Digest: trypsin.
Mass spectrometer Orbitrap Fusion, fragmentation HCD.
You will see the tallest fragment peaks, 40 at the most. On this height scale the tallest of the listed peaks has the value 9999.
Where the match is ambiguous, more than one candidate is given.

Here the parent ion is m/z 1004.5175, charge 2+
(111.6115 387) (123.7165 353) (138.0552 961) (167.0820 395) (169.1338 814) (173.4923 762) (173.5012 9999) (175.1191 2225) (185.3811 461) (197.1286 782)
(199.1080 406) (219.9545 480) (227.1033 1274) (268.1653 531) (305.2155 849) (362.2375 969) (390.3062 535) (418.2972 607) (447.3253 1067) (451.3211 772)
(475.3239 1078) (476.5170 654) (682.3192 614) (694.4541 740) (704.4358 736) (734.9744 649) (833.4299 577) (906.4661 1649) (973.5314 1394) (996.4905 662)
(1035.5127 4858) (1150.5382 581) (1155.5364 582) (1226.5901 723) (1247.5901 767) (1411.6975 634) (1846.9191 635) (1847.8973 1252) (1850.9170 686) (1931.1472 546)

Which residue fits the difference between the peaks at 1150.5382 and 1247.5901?
Between the peaks lies a gap of 97.0519, matching proline (P), for which the residue mass is 97.0528.

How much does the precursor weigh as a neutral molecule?
The expression (m/z − 1.00728) × 2 evaluates to 2007.020 Da.

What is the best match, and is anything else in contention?
(tmtpro)-GITQGPDESPSAFLER
Assignment confidence: secure, 99%

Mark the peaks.
175.12: y1
305.22: cleaved tag
362.24: b1
447.33: a2
475.32: b2
704.44: b4
906.47: y8
973.53: b7
1035.51: y9
1150.54: y10
1247.59: y11

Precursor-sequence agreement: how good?
theoretical_mz=1004.5190; error=-1.5 ppm.

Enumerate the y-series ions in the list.
y1, y8, y9, y10 and y11.